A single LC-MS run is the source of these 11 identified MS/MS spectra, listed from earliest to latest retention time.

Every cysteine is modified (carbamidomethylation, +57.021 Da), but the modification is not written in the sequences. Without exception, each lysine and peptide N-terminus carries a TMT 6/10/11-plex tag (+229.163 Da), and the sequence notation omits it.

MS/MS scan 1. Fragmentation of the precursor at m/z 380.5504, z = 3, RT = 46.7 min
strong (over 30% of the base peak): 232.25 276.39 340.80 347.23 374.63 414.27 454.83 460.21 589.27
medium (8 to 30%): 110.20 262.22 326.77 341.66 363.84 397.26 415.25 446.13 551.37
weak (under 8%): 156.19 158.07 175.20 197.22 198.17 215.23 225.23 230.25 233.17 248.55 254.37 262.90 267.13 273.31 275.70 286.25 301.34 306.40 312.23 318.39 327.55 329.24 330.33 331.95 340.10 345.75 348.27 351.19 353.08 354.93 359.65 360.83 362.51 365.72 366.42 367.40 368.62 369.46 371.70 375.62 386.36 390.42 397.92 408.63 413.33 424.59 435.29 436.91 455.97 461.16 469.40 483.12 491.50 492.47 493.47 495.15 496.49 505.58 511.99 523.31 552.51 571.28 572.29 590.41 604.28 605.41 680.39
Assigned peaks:
175.20 → y1 +R
232.25 → y2 +G
347.23 → y3 +D
460.21 → y4 +L
589.27 → y5 +E
363.84 → y6++ +H
301.34 → b1 +A
414.27 → b2 +I
551.37 → b3 +H
276.39 → b3++
340.80 → b4++ +E
397.26 → b5++ +L
454.83 → b6++ +D
158.07 → y1-NH3
386.36 → a2
374.63 → prec-H2O+++
110.20 → imm. H
415.25 → b2 isotope
461.16 → y4 isotope
552.51 → b3 isotope
590.41 → y5 isotope
ID: AIHELDGR
Confidence: very strong, 99%
Next best: nothing close

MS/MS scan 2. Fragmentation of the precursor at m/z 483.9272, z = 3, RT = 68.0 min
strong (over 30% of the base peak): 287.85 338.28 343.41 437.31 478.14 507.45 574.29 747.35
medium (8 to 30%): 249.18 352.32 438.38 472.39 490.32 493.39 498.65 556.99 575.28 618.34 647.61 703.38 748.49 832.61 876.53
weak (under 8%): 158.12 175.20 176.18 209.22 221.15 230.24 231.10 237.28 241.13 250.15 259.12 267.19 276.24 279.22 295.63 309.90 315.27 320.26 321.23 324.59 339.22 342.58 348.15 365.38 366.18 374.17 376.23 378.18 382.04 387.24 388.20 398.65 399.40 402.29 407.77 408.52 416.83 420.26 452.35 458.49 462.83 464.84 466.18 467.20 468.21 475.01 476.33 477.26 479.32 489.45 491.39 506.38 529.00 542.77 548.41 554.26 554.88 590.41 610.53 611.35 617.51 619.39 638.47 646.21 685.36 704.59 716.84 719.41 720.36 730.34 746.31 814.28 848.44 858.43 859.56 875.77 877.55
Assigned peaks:
175.20 → y1 +R
338.28 → y2 +Y
437.31 → y3 +V
574.29 → y4 +H
287.85 → y4++
703.38 → y5 +E
352.32 → y5++
832.61 → y6 +E
416.83 → y6++
554.26 → y8++ +FQ
343.41 → b1 +I
490.32 → b2 +F
618.34 → b3 +Q
747.35 → b4 +E
876.53 → b5 +E
507.45 → b6++ +H
556.99 → b7++ +V
638.47 → b8++ +Y
472.39 → b2-H2O or y7-NH3++
498.65 → b6-H2O++ or b6-NH3++
478.14 → prec-H2O+++
438.38 → y3 isotope
491.39 → b2 isotope
575.28 → y4 isotope
619.39 → b3 isotope
748.49 → b4 isotope
877.55 → b5 isotope
ID: IFQEEHVYR
Confidence: very strong, 99%
Next best: nothing close

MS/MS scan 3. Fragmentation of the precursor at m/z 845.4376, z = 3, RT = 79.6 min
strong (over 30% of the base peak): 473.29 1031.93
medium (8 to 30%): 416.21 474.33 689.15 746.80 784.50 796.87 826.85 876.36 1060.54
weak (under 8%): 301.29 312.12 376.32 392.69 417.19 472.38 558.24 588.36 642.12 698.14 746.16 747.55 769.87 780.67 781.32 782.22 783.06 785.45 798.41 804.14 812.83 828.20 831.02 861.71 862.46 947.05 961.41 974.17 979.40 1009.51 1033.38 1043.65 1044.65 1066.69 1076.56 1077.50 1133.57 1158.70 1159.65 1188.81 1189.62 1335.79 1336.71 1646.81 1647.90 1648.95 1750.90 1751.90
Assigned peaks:
376.32 → y1 +K
473.29 → y2 +P
588.36 → y3 +D
784.50 → y5 +PV
392.69 → y5++
1043.65 → y7 +CV
1158.70 → y8 +D
1060.54 → y17++
416.21 → b2 +AD
798.41 → b5 +PER
689.15 → b11++
746.80 → b12++ +D
826.85 → b13++ +C
1750.90 → b14 +V
876.36 → b14++
974.17 → b16++ +PV
1031.93 → b17++ +D
417.19 → b2 isotope
474.33 → y2 isotope
785.45 → y5 isotope
1044.65 → y7 isotope
1159.65 → y8 isotope
1751.90 → b14 isotope
ID: ADPERPTPPADDCVPVDPK
Confidence: very strong, 99%
Next best: nothing close

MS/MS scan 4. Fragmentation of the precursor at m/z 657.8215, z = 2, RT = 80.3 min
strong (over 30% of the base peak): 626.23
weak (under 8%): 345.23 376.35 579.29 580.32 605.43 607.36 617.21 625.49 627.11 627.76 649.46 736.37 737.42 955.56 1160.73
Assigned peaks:
345.23 → b1 +D
607.36 → b3 +YV
736.37 → b4 +E
ID: DYVEAM[+15.9949]WR
Confidence: strong, 90%
Next best: nothing close

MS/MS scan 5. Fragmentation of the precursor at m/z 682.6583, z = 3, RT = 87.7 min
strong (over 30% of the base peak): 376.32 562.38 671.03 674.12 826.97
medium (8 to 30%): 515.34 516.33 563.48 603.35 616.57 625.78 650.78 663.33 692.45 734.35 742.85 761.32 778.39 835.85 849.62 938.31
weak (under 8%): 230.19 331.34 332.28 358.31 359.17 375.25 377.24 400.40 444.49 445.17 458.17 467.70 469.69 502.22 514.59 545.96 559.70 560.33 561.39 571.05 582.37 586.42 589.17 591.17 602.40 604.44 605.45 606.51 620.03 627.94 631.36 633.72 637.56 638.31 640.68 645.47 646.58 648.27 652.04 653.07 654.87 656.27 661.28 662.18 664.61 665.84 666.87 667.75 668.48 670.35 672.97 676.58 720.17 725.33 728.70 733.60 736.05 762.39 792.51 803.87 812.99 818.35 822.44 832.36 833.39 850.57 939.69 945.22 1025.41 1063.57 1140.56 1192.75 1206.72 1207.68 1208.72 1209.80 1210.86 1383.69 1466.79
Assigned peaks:
376.32 → y1 +K
562.38 → y2 +W
663.33 → y3 +T
445.17 → b2 +QS
631.36 → b4 +AD
778.39 → b5 +F
938.31 → b6 +C
469.69 → b6++
1025.41 → b7 +S
1140.56 → b8 +D
627.94 → b9++ +N
692.45 → b10++ +E
742.85 → b11++ +T
645.47 → y3-H2O
625.78 → y8-H2O++
761.32 → b5-NH3
826.97 → b12-H2O++
603.35 → a4
835.85 → b12++ or y12-H2O++
377.24 → y1 isotope
563.48 → y2 isotope
ID: QSADFCSDNETWK
Confidence: very strong, 99%
Next best: nothing close

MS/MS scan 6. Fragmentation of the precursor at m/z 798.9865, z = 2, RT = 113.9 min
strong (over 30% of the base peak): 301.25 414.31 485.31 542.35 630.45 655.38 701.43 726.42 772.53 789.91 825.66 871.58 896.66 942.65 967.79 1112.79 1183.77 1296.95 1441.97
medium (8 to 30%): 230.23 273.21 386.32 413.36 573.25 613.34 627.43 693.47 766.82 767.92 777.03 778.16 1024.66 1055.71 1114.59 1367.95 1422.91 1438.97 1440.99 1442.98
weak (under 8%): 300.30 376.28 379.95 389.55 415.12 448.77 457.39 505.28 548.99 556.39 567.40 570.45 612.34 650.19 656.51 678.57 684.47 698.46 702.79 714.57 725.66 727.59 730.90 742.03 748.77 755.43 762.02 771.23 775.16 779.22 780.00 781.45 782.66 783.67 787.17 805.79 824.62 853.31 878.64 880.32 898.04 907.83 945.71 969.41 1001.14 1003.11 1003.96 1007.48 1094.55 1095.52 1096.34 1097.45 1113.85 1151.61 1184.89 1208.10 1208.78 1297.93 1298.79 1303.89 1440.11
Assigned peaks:
573.25 → y5
630.45 → y6 +G
701.43 → y7 +A
772.53 → y8 +A
871.58 → y9 +V
942.65 → y10 +A
1055.71 → y11 +L
1112.79 → y12 +G
1183.77 → y13 +A
1296.95 → y14 +L
301.25 → b1 +A
414.31 → b2 +L
485.31 → b3 +A
542.35 → b4 +G
655.38 → b5 +L
726.42 → b6 +A
825.66 → b7 +V
896.66 → b8 +A
967.79 → b9 +A
1024.66 → b10 +G
1208.78 → b12 +PS
1422.91 → b14 +LT
556.39 → y5-NH3
612.34 → y6-H2O
613.34 → y6-NH3
684.47 → y7-NH3
755.43 → y8-NH3
878.64 → b8-H2O
1303.89 → b13-H2O
273.21 → a1
386.32 → a2
457.39 → a3
627.43 → a5
698.46 → a6
789.91 → prec-H2O++
415.12 → b2 isotope
656.51 → b5 isotope
727.59 → b6 isotope
1113.85 → y12 isotope
1184.89 → y13 isotope
1297.93 → y14 isotope
ID: ALAGLAVAAGPSLTR
Confidence: very strong, 99%
Next best: nothing close

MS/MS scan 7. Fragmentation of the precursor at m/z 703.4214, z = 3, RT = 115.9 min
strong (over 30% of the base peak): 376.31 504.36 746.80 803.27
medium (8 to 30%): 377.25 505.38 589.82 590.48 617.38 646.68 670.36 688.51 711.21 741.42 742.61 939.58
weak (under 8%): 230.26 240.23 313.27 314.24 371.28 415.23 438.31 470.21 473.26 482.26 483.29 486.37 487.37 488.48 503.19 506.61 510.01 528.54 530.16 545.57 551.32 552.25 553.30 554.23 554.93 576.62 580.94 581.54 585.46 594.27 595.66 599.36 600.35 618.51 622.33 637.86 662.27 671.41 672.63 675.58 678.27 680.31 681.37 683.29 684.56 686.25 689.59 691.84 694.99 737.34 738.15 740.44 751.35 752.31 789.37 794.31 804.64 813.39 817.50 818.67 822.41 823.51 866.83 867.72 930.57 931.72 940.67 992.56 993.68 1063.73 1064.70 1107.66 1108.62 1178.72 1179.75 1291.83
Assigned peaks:
376.31 → y1 +K
504.36 → y2 +Q
617.38 → y3 +I
688.51 → y4 +A
817.50 → y5 +E
585.46 → y9++
684.56 → y11++ +PT
599.36 → b4
670.36 → b5 +A
741.42 → b6 +A
939.58 → b8 +PT
1107.66 → b10 +PA
1178.72 → b11 +A
589.82 → b11++
646.68 → b12++ +L
746.80 → b14++ +EA
803.27 → b15++ +I
486.37 → y2-H2O
487.37 → y2-NH3
580.94 → b11-H2O++
711.21 → b13++ or y12-H2O++
377.25 → y1 isotope
488.48 → y2-NH3 isotope
505.38 → y2 isotope
618.51 → y3 isotope
689.59 → y4 isotope
742.61 → b6 isotope
818.67 → y5 isotope
940.67 → b8 isotope
1179.75 → b11 isotope
ID: GQLAAAPTPAALEAIQK
Confidence: very strong, 99%
Next best: nothing close

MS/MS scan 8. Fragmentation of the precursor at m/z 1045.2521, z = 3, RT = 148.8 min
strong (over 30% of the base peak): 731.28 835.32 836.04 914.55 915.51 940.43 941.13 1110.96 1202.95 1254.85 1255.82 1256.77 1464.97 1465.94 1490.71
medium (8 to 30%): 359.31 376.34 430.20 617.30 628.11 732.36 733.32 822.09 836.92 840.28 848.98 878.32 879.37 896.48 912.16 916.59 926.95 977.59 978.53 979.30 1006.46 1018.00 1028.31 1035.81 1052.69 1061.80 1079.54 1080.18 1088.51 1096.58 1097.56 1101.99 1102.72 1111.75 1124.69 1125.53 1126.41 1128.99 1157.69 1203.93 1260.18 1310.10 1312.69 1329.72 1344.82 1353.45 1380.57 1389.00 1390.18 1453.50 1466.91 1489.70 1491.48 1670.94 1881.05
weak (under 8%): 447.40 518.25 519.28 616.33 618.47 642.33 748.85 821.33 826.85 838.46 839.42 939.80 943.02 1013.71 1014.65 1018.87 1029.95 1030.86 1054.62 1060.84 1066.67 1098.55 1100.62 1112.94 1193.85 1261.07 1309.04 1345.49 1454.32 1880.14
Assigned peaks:
376.34 → y1 +K
447.40 → y2 +A
518.25 → y3 +A
617.30 → y4 +V
914.55 → y7 +PAE
1013.71 → y8 +V
1100.62 → y9 +S
1157.69 → y10 +G
1254.85 → y11 +P
628.11 → y11++
1464.97 → y13 +PL
940.43 → y15++ +GK
1079.54 → y17++ +FM
1128.99 → y18++ +V
1260.18 → y20++ +DF
359.31 → b1 +E
430.20 → b2 +A
616.33 → b3 +W
731.28 → b4 +D
878.32 → b5 +F
977.59 → b6 +V
1124.69 → b7 +F
1312.69 → b9 +MG
1880.14 → b12 +KPL
1018.00 → b14++ +PG
1110.96 → b16++ +SV
1309.04 → b20++
1096.58 → a7
732.36 → b4 isotope
1125.53 → b7 isotope
1255.82 → y11 isotope
1465.94 → y13 isotope
ID: EAWDFVFMGKPLPGSVPAEVAAK
Confidence: very strong, 99%
Next best: nothing close

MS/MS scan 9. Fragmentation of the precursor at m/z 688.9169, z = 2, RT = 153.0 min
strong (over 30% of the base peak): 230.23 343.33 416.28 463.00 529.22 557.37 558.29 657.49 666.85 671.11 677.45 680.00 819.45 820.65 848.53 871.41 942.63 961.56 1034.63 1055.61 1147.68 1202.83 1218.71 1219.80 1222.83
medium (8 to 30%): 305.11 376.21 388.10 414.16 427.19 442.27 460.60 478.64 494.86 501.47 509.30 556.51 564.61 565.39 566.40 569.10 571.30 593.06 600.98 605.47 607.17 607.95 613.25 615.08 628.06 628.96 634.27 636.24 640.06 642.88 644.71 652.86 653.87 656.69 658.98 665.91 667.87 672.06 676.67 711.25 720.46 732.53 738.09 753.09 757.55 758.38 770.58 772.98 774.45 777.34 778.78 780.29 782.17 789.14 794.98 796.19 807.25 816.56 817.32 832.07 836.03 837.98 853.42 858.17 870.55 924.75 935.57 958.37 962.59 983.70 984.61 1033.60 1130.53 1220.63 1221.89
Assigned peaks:
720.46 → y6
848.53 → y7 +Q
961.56 → y8 +I
416.28 → b1 +W
529.22 → b2 +I
657.49 → b3 +Q
770.58 → b4 +L
871.41 → b5 +T
942.63 → b6 +A
1055.61 → b7 +L
1202.83 → b8 +F
501.47 → a2
680.00 → prec-H2O++
962.59 → y8 isotope
ID: WIQLTALFR
Confidence: very strong, 99%
Next best: nothing close

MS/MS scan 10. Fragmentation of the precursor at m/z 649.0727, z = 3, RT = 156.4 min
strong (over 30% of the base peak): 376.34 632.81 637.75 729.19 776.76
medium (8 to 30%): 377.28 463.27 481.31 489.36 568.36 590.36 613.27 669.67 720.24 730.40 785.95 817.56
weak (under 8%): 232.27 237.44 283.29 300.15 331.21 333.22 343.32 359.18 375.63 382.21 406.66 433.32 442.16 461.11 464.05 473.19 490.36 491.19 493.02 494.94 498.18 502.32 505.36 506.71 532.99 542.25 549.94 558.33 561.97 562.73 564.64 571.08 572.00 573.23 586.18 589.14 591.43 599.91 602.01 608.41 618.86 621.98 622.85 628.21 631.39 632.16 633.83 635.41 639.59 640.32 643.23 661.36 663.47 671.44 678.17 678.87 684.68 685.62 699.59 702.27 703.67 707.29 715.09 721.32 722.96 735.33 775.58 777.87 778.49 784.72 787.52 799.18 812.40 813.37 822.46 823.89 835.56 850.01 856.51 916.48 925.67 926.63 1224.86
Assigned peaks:
376.34 → y1 +K
489.36 → y2 +L
590.36 → y3 +T
703.67 → y4 +L
343.32 → b1 +L
699.59 → b4 +ENI
812.40 → b5 +L
925.67 → b6 +L
463.27 → b6++
621.98 → b9++ +SET
729.19 → b11++ +LT
785.95 → b12++ +L
568.36 → b3-H2O
669.67 → b10-H2O++
720.24 → b11-H2O++
776.76 → b12-H2O++
613.27 → b9-H2O++ or b9-NH3++
643.23 → prec-H2O+++
377.28 → y1 isotope
490.36 → y2 isotope
591.43 → y3 isotope
926.63 → b6 isotope
ID: LENILLSETLTLK
Confidence: very strong, 99%
Next best: nothing close

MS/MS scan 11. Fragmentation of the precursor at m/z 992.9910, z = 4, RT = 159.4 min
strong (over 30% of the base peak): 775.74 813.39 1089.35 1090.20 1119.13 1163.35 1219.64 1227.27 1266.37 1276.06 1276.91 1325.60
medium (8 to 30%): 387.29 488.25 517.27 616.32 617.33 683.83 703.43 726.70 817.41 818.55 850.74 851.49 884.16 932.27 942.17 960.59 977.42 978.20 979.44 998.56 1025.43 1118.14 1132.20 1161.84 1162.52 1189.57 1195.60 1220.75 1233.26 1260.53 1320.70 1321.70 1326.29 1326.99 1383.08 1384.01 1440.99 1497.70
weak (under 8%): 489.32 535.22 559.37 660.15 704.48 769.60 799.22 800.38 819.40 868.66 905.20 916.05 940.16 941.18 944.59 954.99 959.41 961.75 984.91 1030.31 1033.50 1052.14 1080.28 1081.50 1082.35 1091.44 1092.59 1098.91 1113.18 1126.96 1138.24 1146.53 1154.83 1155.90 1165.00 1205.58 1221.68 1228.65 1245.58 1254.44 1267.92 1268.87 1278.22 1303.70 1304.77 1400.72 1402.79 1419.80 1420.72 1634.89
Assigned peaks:
387.29 → y3 +LVR
488.25 → y4 +T
559.37 → y5 +A
616.32 → y6 +G
703.43 → y7 +S
817.41 → y8 +N
977.42 → y9 +C
1205.58 → y11 +DL
1320.70 → y12 +D
1419.80 → y13 +V
1132.20 → y20++
1189.57 → y21++ +D
1119.13 → y30+++
517.27 → b3 +ATD
932.27 → b15++
1025.43 → b17++ +DA
1089.35 → b18++ +Q
1162.52 → b19++ +F
1276.06 → b21++ +LI
1325.60 → b22++ +V
1383.08 → b23++ +D
959.41 → y9-H2O
704.48 → y7 isotope
818.55 → y8 isotope
1420.72 → y13 isotope
ID: ATDPDVGSIFTEEDRDAQFLIVDDLCNSGATLVR
Confidence: very strong, 99%
Next best: nothing close

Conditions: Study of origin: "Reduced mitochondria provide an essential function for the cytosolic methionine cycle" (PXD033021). Species of origin: Paratrimastix pyriformis. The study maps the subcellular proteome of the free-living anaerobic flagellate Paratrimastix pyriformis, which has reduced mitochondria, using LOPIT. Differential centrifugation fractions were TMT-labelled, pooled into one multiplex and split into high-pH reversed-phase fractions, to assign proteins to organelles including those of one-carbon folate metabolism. Sample conditions: material: cells; tmt channels: differential centrifugation subcellular fractions (LOPIT). The peptides result from digestion with trypsin. Fragmentation: CID; instrument: Orbitrap Fusion. Low-resolution MS/MS; allow 0.5 m/z on fragment masses.